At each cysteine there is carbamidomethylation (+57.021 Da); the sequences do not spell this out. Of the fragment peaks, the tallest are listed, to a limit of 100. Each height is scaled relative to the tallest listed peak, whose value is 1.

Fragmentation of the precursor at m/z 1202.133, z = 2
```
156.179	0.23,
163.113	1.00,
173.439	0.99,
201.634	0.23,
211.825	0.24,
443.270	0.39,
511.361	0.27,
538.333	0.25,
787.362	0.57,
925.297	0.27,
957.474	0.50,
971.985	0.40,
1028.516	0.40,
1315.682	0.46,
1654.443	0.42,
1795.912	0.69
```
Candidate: VLFTFPGNLVTSVAGIYFTDNK 0.60
Measured neutral mass: 2402.251 Da
Ions assigned: b4-H2O = 443.270, y6 = 787.362, y8 = 957.474, y18++ = 971.985, y9 = 1028.516, y17 = 1795.912

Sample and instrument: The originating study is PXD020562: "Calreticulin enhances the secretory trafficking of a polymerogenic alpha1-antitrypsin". Species: Homo sapiens. Sample details: strain: Huh7.5; material: hepatoma cells; treatment: transfected with eYFP-ATZ; extract: GFP-Trap pull-down of eYFP-ATZ. Digested with trypsin. MS/MS fragmentation: HCD.